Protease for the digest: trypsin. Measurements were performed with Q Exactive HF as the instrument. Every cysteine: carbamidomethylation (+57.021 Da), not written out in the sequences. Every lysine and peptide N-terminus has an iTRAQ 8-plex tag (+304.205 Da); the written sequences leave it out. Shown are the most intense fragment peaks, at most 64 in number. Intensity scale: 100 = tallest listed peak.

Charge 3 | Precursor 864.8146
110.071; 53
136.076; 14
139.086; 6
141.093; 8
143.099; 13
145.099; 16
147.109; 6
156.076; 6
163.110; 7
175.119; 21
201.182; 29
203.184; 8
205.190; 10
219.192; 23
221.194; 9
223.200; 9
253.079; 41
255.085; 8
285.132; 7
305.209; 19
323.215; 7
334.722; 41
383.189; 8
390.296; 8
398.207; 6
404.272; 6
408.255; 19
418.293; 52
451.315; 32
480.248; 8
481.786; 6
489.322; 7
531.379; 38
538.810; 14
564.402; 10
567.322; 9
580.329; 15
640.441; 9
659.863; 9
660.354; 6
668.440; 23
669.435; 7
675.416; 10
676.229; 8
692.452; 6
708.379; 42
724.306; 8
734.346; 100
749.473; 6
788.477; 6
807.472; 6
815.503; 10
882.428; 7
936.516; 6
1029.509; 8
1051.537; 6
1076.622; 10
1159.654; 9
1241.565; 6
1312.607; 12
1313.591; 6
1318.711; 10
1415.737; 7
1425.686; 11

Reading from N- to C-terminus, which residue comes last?
That is lysine (K).

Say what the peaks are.
mz,ion
110.071,imm. H
418.293,b1
708.379,y10++
334.722,b3++
531.379,b2
451.315,y1
668.440,b3
408.255,b4++
305.209,whole tag
580.329,b7-H2O++
538.810,b6++
1318.711,y9
815.503,b4
564.402,y2
1076.622,b6
659.863,y9++
1159.654,b7-H2O
640.441,a3
390.296,a1
383.189,internal PGLD
1415.737,y10
285.132,internal HF
692.452,y3
481.786,b5++
936.516,y5
807.472,y4
1051.537,y6

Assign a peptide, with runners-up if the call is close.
{"ILHFFNTPPGLDEDQLK": "very high, 99%"}

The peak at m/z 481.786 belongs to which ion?
At m/z 481.786: b5++, corresponding to the first 5 residues (ILHFF), charge 2+.

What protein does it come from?
Heterogeneous nuclear ribonucleoprotein L (C7M84_017022, A0A3R7PFQ9), residues 201 to 217.